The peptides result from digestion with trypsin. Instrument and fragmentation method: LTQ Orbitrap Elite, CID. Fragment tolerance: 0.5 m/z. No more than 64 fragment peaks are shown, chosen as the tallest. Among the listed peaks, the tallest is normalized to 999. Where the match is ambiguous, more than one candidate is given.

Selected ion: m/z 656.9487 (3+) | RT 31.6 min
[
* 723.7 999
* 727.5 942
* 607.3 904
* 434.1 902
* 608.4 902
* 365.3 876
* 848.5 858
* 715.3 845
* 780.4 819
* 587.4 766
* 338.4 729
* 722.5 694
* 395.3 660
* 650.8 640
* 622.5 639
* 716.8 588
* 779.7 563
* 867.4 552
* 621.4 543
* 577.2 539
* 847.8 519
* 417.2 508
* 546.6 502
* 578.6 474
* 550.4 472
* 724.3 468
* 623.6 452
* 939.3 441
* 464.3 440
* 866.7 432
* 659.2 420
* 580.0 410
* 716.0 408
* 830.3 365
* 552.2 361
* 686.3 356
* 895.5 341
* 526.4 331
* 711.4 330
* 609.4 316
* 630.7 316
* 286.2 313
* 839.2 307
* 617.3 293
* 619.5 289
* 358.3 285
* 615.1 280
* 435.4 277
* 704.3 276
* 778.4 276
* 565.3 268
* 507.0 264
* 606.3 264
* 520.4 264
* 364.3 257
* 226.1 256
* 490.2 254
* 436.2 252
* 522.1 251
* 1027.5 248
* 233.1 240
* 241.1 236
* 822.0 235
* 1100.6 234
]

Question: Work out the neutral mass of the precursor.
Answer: 1967.824 Da, obtained as 3 × (m/z − 1.00728).

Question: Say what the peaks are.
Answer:
ion	m/z
y14^2+	723.7
y6	607.3
y9^2+	434.1
y7	722.5
y8	779.7
y16^2+	847.8
y5	550.4
y9	866.7
y13^2+	659.2
b16^2+	839.2
b7^2+	435.4
y7-H2O	704.3
y11	1100.6

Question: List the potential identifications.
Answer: QFTFQC(cam)GSFSGDGSGLHH
Reliability: 99%

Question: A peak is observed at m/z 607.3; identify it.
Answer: The signal at m/z 607.3 is annotated y6: the last 6 residues (GSGLHH), charge 1+.

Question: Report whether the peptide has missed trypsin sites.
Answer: Missed cleavages: none.

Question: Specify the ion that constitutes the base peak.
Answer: m/z 723.7: y14^2+, the last 14 residues (QCGSFSGDGSGLHH), charge 2+.

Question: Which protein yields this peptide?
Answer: Lipoprotein (MXAN_2710, Q1D8U6, Myxococcus xanthus), residues 153 to 170.